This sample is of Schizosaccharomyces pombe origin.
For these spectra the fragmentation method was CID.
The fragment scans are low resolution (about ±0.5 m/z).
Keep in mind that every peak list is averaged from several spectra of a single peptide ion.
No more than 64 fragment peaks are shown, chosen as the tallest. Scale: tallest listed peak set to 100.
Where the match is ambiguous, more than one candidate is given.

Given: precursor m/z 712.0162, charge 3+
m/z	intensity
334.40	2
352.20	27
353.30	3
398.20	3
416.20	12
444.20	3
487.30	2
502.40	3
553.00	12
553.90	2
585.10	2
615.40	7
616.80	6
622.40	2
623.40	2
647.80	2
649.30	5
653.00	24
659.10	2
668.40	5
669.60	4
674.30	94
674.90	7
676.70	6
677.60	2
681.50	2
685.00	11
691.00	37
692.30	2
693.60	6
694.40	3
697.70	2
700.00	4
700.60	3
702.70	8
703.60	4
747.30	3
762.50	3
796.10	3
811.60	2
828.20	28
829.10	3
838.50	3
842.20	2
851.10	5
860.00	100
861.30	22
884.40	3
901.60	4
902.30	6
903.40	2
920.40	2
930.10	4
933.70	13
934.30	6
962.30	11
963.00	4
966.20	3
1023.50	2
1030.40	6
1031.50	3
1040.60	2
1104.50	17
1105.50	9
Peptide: GGPGM[Oxidation]PEM[Oxidation]LKPSSAIM[Oxidation]GAGLGK 0.99
Modifications: oxidation on M5, oxidation on M8 and oxidation on M16 | Taxon: Schizosaccharomyces pombe | Residues the ladder does not order: P6-L9, P11-S12, S13-A14, M16-K22
Annotated peaks:
334.40	2	none
352.20	27	none
353.30	3	none
398.20	3	none
416.20	12	b(5)
444.20	3	none
487.30	2	none
502.40	3	none
553.00	12	y(12)++
553.90	2	none
585.10	2	none
615.40	7	none
616.80	6	none
622.40	2	none
623.40	2	none
647.80	2	none
649.30	5	y(7)
653.00	24	none
659.10	2	none
668.40	5	none
669.60	4	none
674.30	94	y(20)+++
674.90	7	none
676.70	6	none
677.60	2	none
681.50	2	none
685.00	11	none
691.00	37	none
692.30	2	none
693.60	6	none
694.40	3	none
697.70	2	none
700.00	4	none
700.60	3	none
702.70	8	none
703.60	4	none
747.30	3	none
762.50	3	y(8)
796.10	3	none
811.60	2	none
828.20	28	none
829.10	3	none
838.50	3	none
842.20	2	none
851.10	5	none
860.00	100	y(17)++
861.30	22	none
884.40	3	b(9)-H2O
901.60	4	none
902.30	6	b(9)
903.40	2	none
920.40	2	y(10)
930.10	4	none
933.70	13	y(18)++
934.30	6	none
962.30	11	y(19)++
963.00	4	none
966.20	3	none
1023.50	2	none
1030.40	6	b(10)
1031.50	3	b(10) isotope
1040.60	2	none
1104.50	17	y(12)
1105.50	9	y(12) isotope